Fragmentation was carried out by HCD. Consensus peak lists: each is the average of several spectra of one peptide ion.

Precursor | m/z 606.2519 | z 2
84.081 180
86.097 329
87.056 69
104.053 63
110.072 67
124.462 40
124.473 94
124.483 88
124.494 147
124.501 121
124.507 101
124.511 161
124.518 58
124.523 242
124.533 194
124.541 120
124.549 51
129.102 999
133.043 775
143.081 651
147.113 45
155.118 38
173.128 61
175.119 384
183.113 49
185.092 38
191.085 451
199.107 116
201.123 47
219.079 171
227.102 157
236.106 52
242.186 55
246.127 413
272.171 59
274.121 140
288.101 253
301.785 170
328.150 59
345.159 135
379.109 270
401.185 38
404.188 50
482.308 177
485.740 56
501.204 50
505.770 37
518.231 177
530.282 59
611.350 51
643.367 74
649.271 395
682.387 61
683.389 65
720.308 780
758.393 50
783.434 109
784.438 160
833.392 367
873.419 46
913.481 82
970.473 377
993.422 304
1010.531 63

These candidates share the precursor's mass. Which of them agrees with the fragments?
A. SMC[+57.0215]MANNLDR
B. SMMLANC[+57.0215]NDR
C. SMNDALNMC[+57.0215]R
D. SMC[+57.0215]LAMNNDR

D, peptide SMC[+57.0215]LAMNNDR. Matched b and y ions stand at 5 for A, 4 for B, 3 for C and 9 for D.

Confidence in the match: secure, 99%
Fragment ions: 86.10 -> imm. L/I; 87.06 -> imm. N; 104.05 -> imm. M; 133.04 -> imm. C(cam); 175.12 -> y1; 191.09 -> a2; 219.08 -> b2; 345.16 -> internal C[+57.0215]LA; 379.11 -> b3; 404.19 -> y3; 501.20 -> y4-NH3; 518.23 -> y4; 649.27 -> y5; 720.31 -> y6; 833.39 -> y7; 993.42 -> y8